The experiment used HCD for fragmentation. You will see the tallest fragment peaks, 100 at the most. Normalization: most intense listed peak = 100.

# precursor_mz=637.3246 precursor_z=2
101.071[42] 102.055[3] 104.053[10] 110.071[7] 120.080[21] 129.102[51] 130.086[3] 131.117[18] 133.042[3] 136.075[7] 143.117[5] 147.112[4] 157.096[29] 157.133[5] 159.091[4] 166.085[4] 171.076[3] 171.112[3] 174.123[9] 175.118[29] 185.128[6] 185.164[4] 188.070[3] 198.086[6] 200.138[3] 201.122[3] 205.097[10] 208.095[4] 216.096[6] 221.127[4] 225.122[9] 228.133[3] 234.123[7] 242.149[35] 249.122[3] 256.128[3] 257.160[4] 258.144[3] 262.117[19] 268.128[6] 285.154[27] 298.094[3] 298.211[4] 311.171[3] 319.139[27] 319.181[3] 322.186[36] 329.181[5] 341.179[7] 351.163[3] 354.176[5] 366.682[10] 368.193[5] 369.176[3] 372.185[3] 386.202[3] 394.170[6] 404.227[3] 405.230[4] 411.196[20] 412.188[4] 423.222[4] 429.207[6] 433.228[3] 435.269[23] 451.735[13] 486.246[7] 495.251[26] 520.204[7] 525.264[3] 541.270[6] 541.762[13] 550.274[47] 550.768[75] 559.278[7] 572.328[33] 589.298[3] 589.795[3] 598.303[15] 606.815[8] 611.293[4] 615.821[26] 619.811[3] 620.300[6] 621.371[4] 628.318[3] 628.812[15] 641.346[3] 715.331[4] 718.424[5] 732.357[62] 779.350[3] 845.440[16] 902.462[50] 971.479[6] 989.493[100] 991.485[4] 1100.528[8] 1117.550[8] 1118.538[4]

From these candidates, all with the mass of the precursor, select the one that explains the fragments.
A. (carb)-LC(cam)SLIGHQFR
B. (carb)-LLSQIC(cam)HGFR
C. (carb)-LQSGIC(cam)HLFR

C, sequence (carb)-LQSGIC(cam)HLFR.

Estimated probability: 0.99
Matched peaks:
175.12	y1
322.19	y2
435.27	y3
572.33	y4
732.36	y5
366.68	y5++
845.44	y6
423.22	y6++
902.46	y7
451.74	y7++
989.49	y8
495.25	y8++
1117.55	y9
559.28	y9++
157.10	b1
285.15	b2
372.19	b3
429.21	b4
550.27	b9++
715.33	y5-NH3
971.48	y8-H2O
486.25	y8-H2O++
1100.53	y9-NH3
550.77	y9-NH3++
268.13	b2-NH3
354.18	b3-H2O
411.20	b4-H2O
525.26	b5-NH3
129.10	a1
257.16	a2
628.32	p-H2O++
628.81	p-NH3++
143.12	internal GI-CO
171.11	internal GI
198.09	internal QS-H2O
216.10	internal QS
258.14	internal SGI
298.09	internal C(cam)H
386.20	internal QSGI
101.07	imm(Q)
110.07	imm(H)
120.08	imm(F)
133.04	imm(C(cam))